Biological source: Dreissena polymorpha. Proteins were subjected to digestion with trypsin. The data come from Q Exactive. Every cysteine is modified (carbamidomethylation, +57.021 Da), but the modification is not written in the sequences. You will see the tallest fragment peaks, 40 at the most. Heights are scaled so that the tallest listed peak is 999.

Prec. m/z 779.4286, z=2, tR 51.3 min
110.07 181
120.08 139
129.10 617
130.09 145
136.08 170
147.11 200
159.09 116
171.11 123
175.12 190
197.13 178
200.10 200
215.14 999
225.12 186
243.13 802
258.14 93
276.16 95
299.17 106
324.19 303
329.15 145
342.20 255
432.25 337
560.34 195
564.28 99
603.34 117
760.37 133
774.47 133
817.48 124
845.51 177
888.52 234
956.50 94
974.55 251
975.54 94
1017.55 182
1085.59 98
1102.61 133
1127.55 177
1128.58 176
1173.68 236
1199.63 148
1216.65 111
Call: no confident match